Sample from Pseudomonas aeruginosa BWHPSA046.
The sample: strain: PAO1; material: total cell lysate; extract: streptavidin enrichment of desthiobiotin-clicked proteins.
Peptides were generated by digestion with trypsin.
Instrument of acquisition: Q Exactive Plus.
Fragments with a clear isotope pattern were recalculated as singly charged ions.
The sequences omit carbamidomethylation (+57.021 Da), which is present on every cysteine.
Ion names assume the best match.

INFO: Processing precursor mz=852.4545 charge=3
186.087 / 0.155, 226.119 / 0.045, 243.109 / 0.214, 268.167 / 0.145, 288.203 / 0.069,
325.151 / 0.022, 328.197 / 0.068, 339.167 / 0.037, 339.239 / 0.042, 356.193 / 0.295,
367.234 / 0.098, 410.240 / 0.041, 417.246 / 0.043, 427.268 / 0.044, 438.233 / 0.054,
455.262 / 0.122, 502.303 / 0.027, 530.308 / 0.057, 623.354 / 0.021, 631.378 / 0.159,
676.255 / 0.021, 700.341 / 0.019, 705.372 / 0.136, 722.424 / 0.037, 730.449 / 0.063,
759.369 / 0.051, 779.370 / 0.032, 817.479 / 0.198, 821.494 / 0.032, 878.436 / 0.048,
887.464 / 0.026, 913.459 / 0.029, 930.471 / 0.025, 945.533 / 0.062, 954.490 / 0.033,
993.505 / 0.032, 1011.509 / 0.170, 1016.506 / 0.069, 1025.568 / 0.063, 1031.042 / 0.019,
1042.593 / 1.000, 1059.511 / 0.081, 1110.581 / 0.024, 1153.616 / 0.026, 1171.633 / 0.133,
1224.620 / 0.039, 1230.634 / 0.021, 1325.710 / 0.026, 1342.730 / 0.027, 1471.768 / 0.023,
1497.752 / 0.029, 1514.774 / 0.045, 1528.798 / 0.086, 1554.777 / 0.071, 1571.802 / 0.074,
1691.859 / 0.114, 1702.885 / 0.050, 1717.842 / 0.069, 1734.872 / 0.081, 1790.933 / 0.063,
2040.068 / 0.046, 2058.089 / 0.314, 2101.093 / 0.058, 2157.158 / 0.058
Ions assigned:
186.087  b2
226.119  int. PQ
268.167  int. VPA
288.203  y2
367.234  int. VPAV
417.246  y3
631.378  y5
730.449  y6
817.479  y7
913.459  b18^2
945.533  y8
1025.568  y9-NH3
1042.593  y9
1153.616  y10-H2O
1171.633  y10
1471.768  y13
1528.798  y14
1691.859  y15
Proposed sequence: NAAQVPAVIYGGDKEPQSVTLELR
Match confidence: leaning
Next best: NAAVQPAVIYGGDKEPQSVTLELR (doubtful)
The order of two neighbouring residues is in doubt.
Neutral mass: 2554.342 Da